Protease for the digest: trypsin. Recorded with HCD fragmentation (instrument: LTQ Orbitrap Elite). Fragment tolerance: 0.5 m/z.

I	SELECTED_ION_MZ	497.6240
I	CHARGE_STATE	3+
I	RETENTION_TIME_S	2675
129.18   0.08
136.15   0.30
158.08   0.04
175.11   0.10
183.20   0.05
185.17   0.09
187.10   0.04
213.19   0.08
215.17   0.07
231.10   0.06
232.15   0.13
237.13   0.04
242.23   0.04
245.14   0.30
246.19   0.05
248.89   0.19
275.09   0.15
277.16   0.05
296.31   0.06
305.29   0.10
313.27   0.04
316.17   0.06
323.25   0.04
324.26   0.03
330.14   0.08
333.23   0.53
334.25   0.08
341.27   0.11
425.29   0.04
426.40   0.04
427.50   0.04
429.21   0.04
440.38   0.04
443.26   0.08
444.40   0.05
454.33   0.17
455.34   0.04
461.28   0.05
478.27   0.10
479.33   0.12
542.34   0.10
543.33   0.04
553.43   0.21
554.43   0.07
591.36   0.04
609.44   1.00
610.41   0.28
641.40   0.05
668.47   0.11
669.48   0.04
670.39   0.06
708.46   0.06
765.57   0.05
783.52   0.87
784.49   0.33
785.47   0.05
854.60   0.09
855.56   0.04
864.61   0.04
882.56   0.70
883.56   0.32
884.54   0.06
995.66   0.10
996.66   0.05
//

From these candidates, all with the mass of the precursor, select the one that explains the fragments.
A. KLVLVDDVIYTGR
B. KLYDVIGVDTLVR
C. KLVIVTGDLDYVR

KLVLVDDVIYTGR, option A. The number of matched b and y ions is 16 for A, 6 for B and 8 for C.

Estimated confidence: high
Identified fragments: 175.11 = y1 +R, 232.15 = y2 +G, 333.23 = y3 +T, 248.89 = y4^2 +Y, 609.44 = y5 +I, 305.29 = y5^2, 708.46 = y6 +V, 242.23 = b2 +KL, 341.27 = b3 +V, 454.33 = b4 +L, 553.43 = b5 +V, 668.47 = b6 +D, 783.52 = b7 +D, 882.56 = b8 +V, 995.66 = b9 +I, 215.17 = y2-NH3, 316.17 = y3-NH3, 478.27 = y4-H2O, 479.33 = y4-NH3, 591.36 = y5-H2O, 323.25 = b3-H2O, 313.27 = a3, 426.40 = a4, 854.60 = a8, 136.15 = Y immonium, 455.34 = b4 isotope, 554.43 = b5 isotope, 610.41 = y5 isotope, 669.48 = b6 isotope, 784.49 = b7 isotope, 883.56 = b8 isotope, 996.66 = b9 isotope